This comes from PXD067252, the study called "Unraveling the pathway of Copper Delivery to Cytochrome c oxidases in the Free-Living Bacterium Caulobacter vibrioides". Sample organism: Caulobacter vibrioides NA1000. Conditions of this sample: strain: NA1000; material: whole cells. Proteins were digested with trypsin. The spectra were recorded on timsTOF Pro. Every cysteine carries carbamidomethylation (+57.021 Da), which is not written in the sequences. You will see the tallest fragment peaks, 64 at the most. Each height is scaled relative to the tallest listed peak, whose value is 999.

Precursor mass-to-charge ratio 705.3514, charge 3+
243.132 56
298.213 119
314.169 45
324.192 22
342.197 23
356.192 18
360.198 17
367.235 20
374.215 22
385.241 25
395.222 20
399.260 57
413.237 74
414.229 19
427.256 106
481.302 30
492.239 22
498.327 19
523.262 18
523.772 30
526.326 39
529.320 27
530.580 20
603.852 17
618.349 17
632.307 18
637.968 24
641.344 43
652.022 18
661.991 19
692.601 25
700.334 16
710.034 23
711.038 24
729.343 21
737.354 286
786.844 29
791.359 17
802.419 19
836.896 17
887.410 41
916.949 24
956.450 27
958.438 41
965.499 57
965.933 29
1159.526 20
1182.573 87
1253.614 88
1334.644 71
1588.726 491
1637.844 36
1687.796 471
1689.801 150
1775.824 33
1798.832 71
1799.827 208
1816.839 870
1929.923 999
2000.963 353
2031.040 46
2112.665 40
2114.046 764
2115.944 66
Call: LAIEVDGYAHCINERPTR - 0.99
Calculated mass: 2113.0375 Da
Backbone bonds with an ion: 10 of 17
Source protein: Very short patch repair (Vsr) endonuclease (CCNA_02876, A0A0H3CDB8)
Location: 59-76
Precursor neutral mass: 2113.032 Da
Stretches of unproven order: G7-Y8, C11-E14, R15-R18
Peaks accounted for:
y4 529.320
y8^2+ 523.262
y9 1182.573
y10 1253.614
y12^2+ 737.354
y13 1588.726
y14 1687.796
y15 1816.839
y16 1929.923
y17 2000.963
b3 298.213
b4 427.256
b5 526.326
b6 641.344
y3-NH3 356.192
y11-NH3^2+ 700.334
y15-H2O 1798.832
y15-NH3 1799.827
a4 399.260
a5 498.327
precursor 2114.046
internal-IE 243.132
internal-AIE 314.169
internal-AIEV 413.237